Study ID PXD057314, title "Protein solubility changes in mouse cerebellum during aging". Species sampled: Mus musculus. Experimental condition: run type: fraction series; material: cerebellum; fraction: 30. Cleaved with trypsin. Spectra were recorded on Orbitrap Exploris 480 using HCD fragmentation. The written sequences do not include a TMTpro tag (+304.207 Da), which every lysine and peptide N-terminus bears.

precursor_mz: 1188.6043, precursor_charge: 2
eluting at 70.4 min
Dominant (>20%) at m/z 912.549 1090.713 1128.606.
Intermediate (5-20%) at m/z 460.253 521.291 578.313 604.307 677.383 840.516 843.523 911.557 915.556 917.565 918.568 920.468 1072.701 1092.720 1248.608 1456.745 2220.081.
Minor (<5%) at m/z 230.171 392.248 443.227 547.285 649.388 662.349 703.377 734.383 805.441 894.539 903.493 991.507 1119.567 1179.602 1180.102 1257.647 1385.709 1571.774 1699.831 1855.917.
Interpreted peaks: 460.253 y4 | 547.285 y5 +S | 604.307 y6 +G | 703.377 y7 +V | 903.493 y9 +SL | 1128.606 y11 +PQ | 1257.647 y12 +E | 1385.709 y13 +Q | 1456.745 y14 +A | 1571.774 y15 +D | 1699.831 y16 +Q | 1855.917 y18 +GV | 392.248 b1 +S | 521.291 b2 +E | 578.313 b3 +G | 677.383 b4 +V | 805.441 b5 +Q | 920.468 b6 +D | 991.507 b7 +A | 1119.567 b8 +Q | 1248.608 b9 +E | 443.227 y4-NH3 | 649.388 a4 | 1179.602 prec-H2O²⁺ | 1180.102 prec-NH3²⁺
Candidate peptides:
1. SEGVQDAQEPQSLVGSPSTR (0.99)
PTMs: only the fixed ones
Formula: C92[13C]7H163N27[15N]2O38
Theoretical neutral mass: 2375.1889 Da
Precursor error: +2.1 ppm
Share of listed intensity explained: 39%
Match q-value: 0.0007
Neutral mass: 2375.194 Da
Order taken from the database: P10-Q11, S12-L13, P17-R20